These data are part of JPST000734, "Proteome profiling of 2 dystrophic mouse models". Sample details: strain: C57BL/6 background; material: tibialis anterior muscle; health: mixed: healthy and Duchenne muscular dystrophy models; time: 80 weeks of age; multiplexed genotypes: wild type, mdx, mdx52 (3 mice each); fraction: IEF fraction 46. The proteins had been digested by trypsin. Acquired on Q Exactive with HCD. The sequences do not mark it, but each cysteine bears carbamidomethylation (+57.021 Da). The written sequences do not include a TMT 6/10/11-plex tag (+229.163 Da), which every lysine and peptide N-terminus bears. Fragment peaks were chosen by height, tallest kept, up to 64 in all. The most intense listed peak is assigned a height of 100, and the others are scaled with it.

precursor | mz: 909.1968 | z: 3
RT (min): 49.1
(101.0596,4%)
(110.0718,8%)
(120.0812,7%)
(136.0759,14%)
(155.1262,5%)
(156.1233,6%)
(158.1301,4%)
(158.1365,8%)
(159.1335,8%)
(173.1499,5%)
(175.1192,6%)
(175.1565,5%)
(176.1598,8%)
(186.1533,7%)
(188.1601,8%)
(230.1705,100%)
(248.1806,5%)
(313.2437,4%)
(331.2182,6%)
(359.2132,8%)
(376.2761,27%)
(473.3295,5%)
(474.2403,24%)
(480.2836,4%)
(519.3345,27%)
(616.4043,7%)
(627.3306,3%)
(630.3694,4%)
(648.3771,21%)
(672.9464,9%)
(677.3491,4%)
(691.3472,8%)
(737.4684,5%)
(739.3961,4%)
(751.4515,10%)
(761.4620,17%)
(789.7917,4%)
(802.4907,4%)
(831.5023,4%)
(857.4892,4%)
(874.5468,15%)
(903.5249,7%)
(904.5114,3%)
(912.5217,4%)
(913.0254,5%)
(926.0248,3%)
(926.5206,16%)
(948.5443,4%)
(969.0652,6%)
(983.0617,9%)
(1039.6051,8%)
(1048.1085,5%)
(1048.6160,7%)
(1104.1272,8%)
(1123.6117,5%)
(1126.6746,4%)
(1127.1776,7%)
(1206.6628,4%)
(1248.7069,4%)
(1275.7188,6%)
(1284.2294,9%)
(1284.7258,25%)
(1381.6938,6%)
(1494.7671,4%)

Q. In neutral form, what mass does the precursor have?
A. Result 2724.569 Da; calc: (m/z − 1.00728) × 3.

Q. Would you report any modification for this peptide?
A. Yes. Reportable: methylation on E13.

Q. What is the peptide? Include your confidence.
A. {"EDKYEEEIKLLEE(me)K": "90%"}

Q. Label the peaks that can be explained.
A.
136.0759: imm(Y)
230.1705: cleaved tag
331.2182: a1
359.2132: b1
376.2761: y1
474.2403: b2
519.3345: y2
616.4043: y6++
630.3694: y3-H2O
648.3771: y3
672.9464: y7++
691.3472: b7++
737.4684: y8++
751.4515: y12+++
761.4620: y4
789.7917: y13+++
831.5023: b3
874.5468: y5
903.5249: p-NH3+++
926.5206: b9++
983.0617: b10++
1039.6051: b11++
1104.1272: b12++
1123.6117: b5
1126.6746: y12++
1127.1776: y12++ M+1
1381.6938: b7
1494.7671: b8